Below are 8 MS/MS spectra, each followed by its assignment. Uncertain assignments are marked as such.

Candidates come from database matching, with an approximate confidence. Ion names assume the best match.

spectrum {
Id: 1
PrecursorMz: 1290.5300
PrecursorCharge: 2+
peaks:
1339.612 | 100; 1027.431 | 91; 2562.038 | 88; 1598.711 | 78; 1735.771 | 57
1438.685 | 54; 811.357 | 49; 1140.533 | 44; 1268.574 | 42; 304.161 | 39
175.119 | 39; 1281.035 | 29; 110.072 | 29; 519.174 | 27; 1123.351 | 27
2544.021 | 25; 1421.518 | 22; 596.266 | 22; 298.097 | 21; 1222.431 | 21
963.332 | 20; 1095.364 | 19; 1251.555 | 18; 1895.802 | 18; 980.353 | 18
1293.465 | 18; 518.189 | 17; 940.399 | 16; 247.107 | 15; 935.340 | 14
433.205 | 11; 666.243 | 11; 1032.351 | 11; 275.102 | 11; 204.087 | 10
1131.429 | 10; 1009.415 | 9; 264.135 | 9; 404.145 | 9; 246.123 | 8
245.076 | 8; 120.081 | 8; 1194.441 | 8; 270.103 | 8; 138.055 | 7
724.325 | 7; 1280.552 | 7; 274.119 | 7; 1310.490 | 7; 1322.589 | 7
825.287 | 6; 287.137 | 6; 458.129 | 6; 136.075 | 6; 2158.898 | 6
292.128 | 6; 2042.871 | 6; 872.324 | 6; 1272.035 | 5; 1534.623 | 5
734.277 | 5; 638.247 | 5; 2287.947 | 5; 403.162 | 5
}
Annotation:
- 175.119: y1
- 304.161: y2
- 433.205: y3
- 596.266: y4
- 724.325: y5
- 811.357: y6
- 940.399: y7
- 1027.431: y8
- 1268.574: y10
- 1339.612: y11
- 1438.685: y12
- 1598.711: y13
- 1735.771: y14
- 1895.802: y15
- 2042.871: y16
- 292.128: b2
- 980.353: b7
- 1310.490: b10
- 287.137: y2-17
- 1009.415: y8-18
- 1251.555: y10-17
- 1322.589: y11-17
- 274.119: b2-18
- 275.102: b2-17
- 403.162: b3-18
- 404.145: b3-17
- 518.189: b4-18
- 519.174: b4-17
- 666.243: b5-17
- 825.287: b6-18
- 963.332: b7-17
- 1123.351: b8-17
- 1222.431: b9-17
- 1293.465: b10-17
- 1421.518: b11-17
- 264.135: a2
- 245.076: ED internal
- 270.103: C(+57.02)H-28 internal
- 298.097: C(+57.02)H internal
- 458.129: C(+57.02)HC(+57.02) internal
- 110.072: imm. H
- 120.081: imm. F
- 136.075: imm. Y
Best hit: QYEDFC(+57.02)HC(+57.02)VAQISESQYEER isolated at M+2 (prob. 0.90)
Modifications: carbamidomethylation on C6 and carbamidomethylation on C8 | Calculated mass: 2577.0537 Da | Matched intensity: 75% | Observed mass: 2579.045 Da (M+2 peak)

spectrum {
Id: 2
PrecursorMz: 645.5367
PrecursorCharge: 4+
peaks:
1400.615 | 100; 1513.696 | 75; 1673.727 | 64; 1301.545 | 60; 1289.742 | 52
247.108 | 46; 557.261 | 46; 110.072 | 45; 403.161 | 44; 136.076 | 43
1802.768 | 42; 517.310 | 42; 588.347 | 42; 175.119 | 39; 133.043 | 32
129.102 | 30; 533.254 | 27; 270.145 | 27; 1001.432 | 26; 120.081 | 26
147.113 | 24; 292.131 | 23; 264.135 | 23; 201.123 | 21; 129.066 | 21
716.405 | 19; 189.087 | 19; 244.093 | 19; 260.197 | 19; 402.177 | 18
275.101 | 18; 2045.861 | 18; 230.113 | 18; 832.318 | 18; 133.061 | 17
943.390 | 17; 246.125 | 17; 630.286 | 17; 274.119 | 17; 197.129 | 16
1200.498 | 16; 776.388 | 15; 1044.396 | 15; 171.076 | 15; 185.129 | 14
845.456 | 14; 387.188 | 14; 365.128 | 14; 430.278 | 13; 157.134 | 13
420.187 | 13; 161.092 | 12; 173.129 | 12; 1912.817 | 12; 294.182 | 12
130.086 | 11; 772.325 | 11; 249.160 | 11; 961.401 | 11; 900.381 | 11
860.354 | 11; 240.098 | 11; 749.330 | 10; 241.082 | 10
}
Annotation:
- 175.119: y1
- 557.261: y4
- 832.318: y6
- 1044.396: y8
- 1200.498: y9
- 1301.545: y10
- 1400.615: y11
- 1513.696: y12
- 1673.727: y13
- 1802.768: y14
- 2045.861: y16
- 292.131: b2
- 420.187: b3
- 1912.817: y15-18
- 274.119: b2-18
- 275.101: b2-17
- 402.177: b3-18
- 403.161: b3-17
- 630.286: b5-18
- 264.135: a2
- 173.129: VT-28 internal
- 201.123: VT internal
- 244.093: DQ internal
- 110.072: imm. H
- 133.043: imm. C(cam)
- 136.076: imm. Y
Best hit: QYQIDQEC(+57.02)LVTRPDC(+57.02)DMHNR isolated at M+1 (prob. 0.99)
Modifications: carbamidomethylation on C8 and carbamidomethylation on C15 | Calculated mass: 2577.1159 Da | Matched intensity: 54% | Source protein: Palmitoyltransferase (LOC118265476, A0A2H1V6A9) | Observed mass: 2578.118 Da (M+1 peak)

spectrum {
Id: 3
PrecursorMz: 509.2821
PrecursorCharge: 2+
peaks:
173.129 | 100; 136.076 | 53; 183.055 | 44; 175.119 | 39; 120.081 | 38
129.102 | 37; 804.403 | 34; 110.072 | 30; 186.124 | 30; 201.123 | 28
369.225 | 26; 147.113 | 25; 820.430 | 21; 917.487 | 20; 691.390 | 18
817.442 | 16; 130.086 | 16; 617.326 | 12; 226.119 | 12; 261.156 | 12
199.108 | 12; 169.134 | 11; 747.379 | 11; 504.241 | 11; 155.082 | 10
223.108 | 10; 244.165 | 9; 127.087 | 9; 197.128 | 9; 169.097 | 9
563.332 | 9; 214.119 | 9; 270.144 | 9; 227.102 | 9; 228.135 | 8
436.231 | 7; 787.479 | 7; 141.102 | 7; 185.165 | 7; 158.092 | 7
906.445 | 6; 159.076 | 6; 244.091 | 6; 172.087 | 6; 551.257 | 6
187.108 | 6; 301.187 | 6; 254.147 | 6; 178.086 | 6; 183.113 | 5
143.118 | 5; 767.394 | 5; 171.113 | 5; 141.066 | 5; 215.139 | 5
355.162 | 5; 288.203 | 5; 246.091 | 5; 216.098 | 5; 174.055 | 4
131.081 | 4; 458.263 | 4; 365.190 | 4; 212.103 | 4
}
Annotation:
- 175.119: y1
- 288.203: y2
- 563.332: y4
- 691.390: y5
- 820.430: y6
- 917.487: y7
- 197.128: b2
- 158.092: y1-17
- 169.134: a2
- 120.081: imm. F
Best hit: VPEQFQIR isolated at M+1 (prob. 0.99)
Modifications: none | Calculated mass: 1015.5451 Da | Matched intensity: 19% | Observed mass: 1016.550 Da (M+1 peak)

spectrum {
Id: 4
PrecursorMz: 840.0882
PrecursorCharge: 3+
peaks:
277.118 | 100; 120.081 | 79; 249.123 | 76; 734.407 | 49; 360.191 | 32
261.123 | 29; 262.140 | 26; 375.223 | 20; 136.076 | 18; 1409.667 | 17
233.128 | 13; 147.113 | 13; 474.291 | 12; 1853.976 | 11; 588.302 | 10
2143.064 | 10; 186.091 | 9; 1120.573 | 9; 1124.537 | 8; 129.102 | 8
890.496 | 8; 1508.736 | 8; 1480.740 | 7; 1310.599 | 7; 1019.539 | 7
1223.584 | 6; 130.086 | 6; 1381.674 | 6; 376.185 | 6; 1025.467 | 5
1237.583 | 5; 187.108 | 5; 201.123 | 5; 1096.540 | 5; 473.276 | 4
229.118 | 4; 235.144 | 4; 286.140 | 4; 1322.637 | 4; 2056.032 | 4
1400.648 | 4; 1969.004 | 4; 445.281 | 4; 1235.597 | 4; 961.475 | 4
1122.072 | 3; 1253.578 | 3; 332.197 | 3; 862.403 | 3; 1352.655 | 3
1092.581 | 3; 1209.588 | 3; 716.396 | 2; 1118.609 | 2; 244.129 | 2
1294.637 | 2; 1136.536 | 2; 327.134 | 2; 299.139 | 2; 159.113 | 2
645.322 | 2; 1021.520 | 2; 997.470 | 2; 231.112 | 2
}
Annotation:
- 147.113: y1
- 262.140: y2
- 375.223: y3
- 474.291: y4
- 734.407: y6
- 890.496: y8
- 1019.539: y9
- 1118.609: y10
- 1853.976: y16
- 1969.004: y17
- 2056.032: y18
- 2143.064: y19
- 277.118: b2
- 376.185: b3
- 1237.583: b11
- 1400.648: b12
- 129.102: y1-18
- 130.086: y1-17
- 244.129: y2-18
- 716.396: y6-18
- 249.123: a2
- 1209.588: a11
- 159.113: VS-28 internal
- 187.108: VS internal
- 201.123: EV-28 internal
- 229.118: EV internal
- 233.128: PY-28 internal
- 261.123: PY internal
- 286.140: VEG internal
- 299.139: YY-28 internal
- 327.134: YY internal
- 360.191: PVY internal
- 473.276: PYVI internal
- 588.302: PYVID internal
- 120.081: imm. F
- 136.076: imm. Y
Best hit: FEVSSN(+0.98)GRPVYYVEGVPYVIDK (prob. 0.95)
Modifications: deamidation on N6 | Calculated mass: 2517.2428 Da | Matched intensity: 81% | Observed mass: 2517.243 Da

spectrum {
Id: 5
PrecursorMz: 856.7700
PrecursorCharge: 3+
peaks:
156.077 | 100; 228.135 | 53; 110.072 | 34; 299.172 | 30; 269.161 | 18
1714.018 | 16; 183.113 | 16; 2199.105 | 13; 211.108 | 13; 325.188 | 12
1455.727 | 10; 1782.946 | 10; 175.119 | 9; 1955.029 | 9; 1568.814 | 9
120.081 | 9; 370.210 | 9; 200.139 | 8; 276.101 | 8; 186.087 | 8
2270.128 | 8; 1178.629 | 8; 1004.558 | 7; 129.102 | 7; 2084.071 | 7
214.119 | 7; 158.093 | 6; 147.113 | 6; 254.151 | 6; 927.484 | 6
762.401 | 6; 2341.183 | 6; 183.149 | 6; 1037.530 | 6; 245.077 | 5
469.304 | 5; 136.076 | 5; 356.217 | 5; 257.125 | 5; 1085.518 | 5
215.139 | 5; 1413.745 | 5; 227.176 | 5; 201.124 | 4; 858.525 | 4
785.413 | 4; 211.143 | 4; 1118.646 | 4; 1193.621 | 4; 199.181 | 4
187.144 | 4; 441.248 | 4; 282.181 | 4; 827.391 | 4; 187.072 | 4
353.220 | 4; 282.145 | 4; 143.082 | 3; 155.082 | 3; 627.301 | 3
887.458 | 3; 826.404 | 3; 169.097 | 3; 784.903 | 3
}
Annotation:
- 156.077: y1
- 269.161: y2
- 441.248: y4
- 827.391: y8
- 1037.530: y10
- 1193.621: y11
- 1455.727: y13
- 1568.814: y14
- 784.903: y14^2
- 1782.946: y16
- 927.484: y17^2
- 1955.029: y18
- 2084.071: y19
- 2270.128: y21
- 2341.183: y22
- 228.135: b2
- 299.172: b3
- 370.210: b4
- 2199.105: b21
- 211.108: b2-17
- 282.145: b3-17
- 200.139: a2
- 143.082: AA internal
- 158.093: NA-28 internal
- 183.149: PL-28 internal
- 186.087: NA internal
- 187.072: AD internal
- 187.144: TI-28 internal
- 199.181: IL-28 internal
- 211.143: PL internal
- 215.139: TI internal
- 227.176: IL internal
- 245.077: DE internal
- 257.125: NAA internal
- 282.181: PLA internal
- 110.072: imm. H
- 120.081: imm. F
Best hit: LNAADETATILFDRPLAEGEATLH (prob. 0.99)
Modifications: none | Calculated mass: 2567.2867 Da | Matched intensity: 72% | Observed mass: 2567.288 Da

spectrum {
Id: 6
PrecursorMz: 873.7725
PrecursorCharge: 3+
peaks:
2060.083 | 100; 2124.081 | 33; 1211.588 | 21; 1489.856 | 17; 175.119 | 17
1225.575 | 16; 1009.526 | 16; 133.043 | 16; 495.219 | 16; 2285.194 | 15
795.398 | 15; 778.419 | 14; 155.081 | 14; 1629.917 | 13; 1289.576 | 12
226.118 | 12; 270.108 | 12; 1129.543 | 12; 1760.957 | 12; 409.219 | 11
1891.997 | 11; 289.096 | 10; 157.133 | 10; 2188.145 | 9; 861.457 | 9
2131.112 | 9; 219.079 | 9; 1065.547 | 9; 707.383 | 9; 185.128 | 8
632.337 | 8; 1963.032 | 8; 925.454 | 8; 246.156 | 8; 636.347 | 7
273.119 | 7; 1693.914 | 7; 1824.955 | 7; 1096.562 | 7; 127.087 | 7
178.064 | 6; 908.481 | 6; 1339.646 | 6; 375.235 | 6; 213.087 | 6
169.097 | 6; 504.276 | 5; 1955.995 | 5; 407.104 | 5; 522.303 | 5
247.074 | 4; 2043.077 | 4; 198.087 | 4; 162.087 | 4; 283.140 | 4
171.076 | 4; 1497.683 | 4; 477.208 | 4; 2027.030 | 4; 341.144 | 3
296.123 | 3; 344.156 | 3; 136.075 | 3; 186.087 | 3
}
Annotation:
- 175.119: y1
- 246.156: y2
- 1489.856: y15
- 1693.914: y17
- 1824.955: y18
- 1955.995: y19
- 2027.030: y20
- 2124.081: y21
- 155.081: b2
- 270.108: b3
- 495.219: b6
- 1629.917: y17-64
- 1760.957: y18-64
- 1891.997: y19-64
- 1963.032: y20-64
- 2060.083: y21-64
- 2131.112: y22-64
- 2188.145: y23-64
- 2285.194: y24-64
- 477.208: b6-18
- 127.087: a2
- 226.118: PGA internal
- 341.144: DPGA internal
Best hit: GPDPGAPAMMGM(+15.99)PAIQRPGLAPATAAR isolated at M+1 (prob. 0.75); GPDPGAPAMM(+15.99)GMPAIQRPGLAPATAAR isolated at M+1 (prob. 0.05)
Observed mass: 2618.296 Da (M+1 peak)

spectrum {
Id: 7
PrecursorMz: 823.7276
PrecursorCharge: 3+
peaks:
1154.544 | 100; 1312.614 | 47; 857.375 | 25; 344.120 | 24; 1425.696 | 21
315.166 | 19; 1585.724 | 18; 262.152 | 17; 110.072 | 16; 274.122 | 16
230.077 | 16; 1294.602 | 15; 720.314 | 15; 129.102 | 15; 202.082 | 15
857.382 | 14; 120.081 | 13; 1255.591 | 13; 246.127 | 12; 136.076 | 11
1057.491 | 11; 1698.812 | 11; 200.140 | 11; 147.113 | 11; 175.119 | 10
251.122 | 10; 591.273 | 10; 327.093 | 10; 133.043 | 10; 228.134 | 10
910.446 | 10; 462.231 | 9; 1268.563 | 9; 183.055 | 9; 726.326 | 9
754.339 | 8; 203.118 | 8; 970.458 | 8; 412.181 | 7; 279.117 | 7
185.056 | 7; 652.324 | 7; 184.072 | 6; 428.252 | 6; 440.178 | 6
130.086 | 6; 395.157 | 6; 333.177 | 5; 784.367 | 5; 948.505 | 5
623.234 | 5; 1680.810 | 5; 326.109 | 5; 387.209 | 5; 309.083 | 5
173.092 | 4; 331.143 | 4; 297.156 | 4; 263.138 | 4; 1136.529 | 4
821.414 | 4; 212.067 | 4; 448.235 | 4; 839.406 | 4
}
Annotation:
- 175.119: y1
- 262.152: y2
- 462.231: y4
- 591.273: y5
- 720.314: y6
- 857.375: y7
- 970.458: y8
- 1057.491: y9
- 1154.544: y10
- 1255.591: y11
- 1312.614: y12
- 1425.696: y13
- 1585.724: y14
- 1698.812: y15
- 230.077: b2
- 344.120: b3
- 1136.529: y10-18
- 1294.602: y12-18
- 784.367: y14-18^2
- 1680.810: y15-18
- 212.067: b2-18
- 326.109: b3-18
- 327.093: b3-17
- 440.178: b4-17
- 754.339: b7-17
- 202.082: a2
- 200.140: NI-28 internal
- 228.134: NI internal
- 246.127: LC(+57.02)-28 internal
- 274.122: LC(+57.02) internal
- 297.156: NIS-18 internal
- 315.166: NIS internal
- 331.143: C(+57.02)IG internal
- 387.209: ILC(+57.02) internal
- 428.252: ISNI internal
- 110.072: imm. H
- 133.043: imm. C(cam)
Best hit: NN(+0.98)NISNILC(+57.02)IGTPSIHEEAESR (prob. 0.80); N(+0.98)NNISNILC(+57.02)IGTPSIHEEAESR (prob. 0.10); NNN(+0.98)ISNILC(+57.02)IGTPSIHEEAESR (prob. 0.05)
Observed mass: 2468.161 Da

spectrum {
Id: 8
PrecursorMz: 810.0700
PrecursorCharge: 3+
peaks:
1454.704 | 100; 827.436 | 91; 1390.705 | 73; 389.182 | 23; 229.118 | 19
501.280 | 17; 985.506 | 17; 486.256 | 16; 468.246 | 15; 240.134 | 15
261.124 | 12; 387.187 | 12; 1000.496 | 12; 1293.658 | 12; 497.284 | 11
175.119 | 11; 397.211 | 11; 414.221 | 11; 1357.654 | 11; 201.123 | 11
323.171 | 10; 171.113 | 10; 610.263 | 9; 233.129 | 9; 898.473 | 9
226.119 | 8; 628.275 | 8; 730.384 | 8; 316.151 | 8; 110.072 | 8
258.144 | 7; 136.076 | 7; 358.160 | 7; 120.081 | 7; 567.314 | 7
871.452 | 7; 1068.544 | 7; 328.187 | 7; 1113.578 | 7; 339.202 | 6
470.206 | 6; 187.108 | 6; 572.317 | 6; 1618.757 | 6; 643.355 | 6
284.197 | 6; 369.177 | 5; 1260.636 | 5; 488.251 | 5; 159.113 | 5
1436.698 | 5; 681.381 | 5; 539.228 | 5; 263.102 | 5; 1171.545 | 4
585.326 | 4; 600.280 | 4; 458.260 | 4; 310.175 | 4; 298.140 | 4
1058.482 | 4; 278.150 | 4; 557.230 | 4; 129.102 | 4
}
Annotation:
- 175.119: y1
- 501.280: y5
- 572.317: y6
- 643.355: y7
- 730.384: y8
- 827.436: y9
- 414.221: y9^2
- 898.473: y10
- 985.506: y11
- 1357.654: y14
- 1454.704: y15
- 171.113: b2
- 258.144: b3
- 486.256: b5
- 585.326: b6
- 278.150: y6-17^2
- 1068.544: y12-64
- 1293.658: y14-64
- 1390.705: y15-64
- 1436.698: y15-18
- 240.134: b3-18
- 339.202: b4-18
- 468.246: b5-18
- 567.314: b6-18
- 458.260: a5
- 159.113: SV-28 internal
- 187.108: SV internal
- 201.123: VE-28 internal
- 226.119: QP internal
- 229.118: VE internal
- 233.129: PY-28 internal
- 261.124: PY internal
- 298.140: SVE-18 internal
- 310.175: VEV-18 internal
- 316.151: SVE internal
- 323.171: QPP internal
- 328.187: VEV internal
- 387.187: ASVE internal
- 389.182: PYQ internal
- 470.206: PPQM(+15.99) internal
- 488.251: VPYQ internal
- 628.275: PPQM(+15.99)SA internal
- 136.076: imm. Y
Best hit: VASVEVPYQPPQM(+15.99)SAPSAAPAASR isolated at M+1 (prob. 0.95)
Modifications: oxidation on M13 | Calculated mass: 2426.1900 Da | Matched intensity: 83% | Source protein: Far upstream element-binding protein 3 isoform X1 (LOC118277075, A0A9R0ERN0) | Observed mass: 2427.188 Da (M+1 peak)

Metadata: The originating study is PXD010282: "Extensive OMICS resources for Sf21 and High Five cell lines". Species in the dataset: Spodoptera frugiperda and Trichoplusia ni. Proteins were subjected to digestion with trypsin. Multiply charged fragments may be listed at their singly charged m/z, since the data were charge-deconvoluted.